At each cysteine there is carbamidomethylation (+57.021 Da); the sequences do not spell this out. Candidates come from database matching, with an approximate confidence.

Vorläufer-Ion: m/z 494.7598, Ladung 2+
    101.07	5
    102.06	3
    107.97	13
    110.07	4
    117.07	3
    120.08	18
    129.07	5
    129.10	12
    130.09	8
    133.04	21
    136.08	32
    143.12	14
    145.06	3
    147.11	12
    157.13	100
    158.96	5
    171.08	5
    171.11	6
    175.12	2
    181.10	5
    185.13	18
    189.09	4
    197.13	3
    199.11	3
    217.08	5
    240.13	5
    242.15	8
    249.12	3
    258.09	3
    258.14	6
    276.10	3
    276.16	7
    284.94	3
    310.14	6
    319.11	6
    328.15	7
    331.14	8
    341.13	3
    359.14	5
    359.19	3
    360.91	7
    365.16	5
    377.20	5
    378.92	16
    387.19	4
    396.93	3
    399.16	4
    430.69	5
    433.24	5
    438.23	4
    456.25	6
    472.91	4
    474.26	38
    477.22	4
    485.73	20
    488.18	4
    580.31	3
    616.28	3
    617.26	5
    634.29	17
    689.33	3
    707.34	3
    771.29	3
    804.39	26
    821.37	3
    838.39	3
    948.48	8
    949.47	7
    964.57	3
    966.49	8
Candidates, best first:
* AIGICPTEK, probability 99%
PTMs: only the fixed ones
Theoretical neutral mass: 987.5059 Da
Mass error: -0.9 ppm
Intensity explained: 59%
Bonds covered: 7 of 8
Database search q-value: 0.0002
Stretches of unproven order: A1-I2
Interpreted peaks: immonium E (102.06), y1-H2O (129.10), y1-NH3 (130.09), immonium C(cam) (133.04), internal-IG-CO (143.12), y1 (147.11), a2 (157.13), internal-IG (171.11), internal-PT-H2O (181.10), b2 (185.13), internal-PT (199.11), b3 (242.15), internal-CP (258.09), y2-H2O (258.14), y2 (276.16), internal-PTE-H2O (310.14), internal-PTE (328.15), internal-GIC (331.14), internal-CPT-H2O (341.13), internal-CPT (359.14), y3-H2O (359.19), y3 (377.20), y4-H2O (456.25), y4 (474.26), internal-CPTE (488.18), y5-H2O (616.28), y5-NH3 (617.26), y5 (634.29), y7 (804.39)

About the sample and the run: The sample was obtained from Rattus norvegicus. The sample: method: nanoLC-MS/MS, data-dependent acquisition, label-free. Peptides were generated by digestion with trypsin.